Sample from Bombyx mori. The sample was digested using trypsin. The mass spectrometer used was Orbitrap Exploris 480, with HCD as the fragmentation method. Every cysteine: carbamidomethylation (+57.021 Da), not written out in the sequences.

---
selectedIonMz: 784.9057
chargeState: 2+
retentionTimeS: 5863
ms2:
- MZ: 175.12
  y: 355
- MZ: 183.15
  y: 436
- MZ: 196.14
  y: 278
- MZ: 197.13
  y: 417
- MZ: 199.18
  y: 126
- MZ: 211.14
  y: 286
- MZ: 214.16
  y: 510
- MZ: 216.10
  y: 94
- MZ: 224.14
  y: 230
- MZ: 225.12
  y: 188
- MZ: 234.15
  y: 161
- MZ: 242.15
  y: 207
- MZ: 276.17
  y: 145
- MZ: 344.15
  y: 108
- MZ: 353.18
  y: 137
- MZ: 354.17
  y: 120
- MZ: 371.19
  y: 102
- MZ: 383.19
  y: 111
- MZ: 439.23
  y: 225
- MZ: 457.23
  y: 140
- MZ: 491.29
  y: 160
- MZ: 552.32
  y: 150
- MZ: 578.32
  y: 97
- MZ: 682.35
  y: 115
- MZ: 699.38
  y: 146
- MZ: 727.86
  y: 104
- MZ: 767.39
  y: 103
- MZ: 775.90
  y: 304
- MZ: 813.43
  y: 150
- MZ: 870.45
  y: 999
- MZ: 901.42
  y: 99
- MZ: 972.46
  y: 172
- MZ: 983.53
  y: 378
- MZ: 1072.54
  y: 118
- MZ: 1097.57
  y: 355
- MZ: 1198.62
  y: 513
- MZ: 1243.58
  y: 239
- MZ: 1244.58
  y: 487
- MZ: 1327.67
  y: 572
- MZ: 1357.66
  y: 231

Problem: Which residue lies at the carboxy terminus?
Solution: Arginine [R].

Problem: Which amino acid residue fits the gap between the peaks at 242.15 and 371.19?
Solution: Gap: 129.04 | Match: glutamate (E) | Residue mass: 129.04

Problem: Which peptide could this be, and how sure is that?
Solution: QLETNLGNFLYTR (99%)

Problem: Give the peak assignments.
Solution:
175.12,y1
214.16,a2
216.10,internal-TN
224.14,b2-H2O
225.12,b2-NH3
242.15,b2
276.17,y2
353.18,b3-H2O
354.17,b3-NH3
371.19,b3
439.23,y3
552.32,y4
682.35,b6-NH3
699.38,y5
775.90,precursor-H2O(2+)
813.43,y6
983.53,y8
1097.57,y9
1198.62,y10
1327.67,y11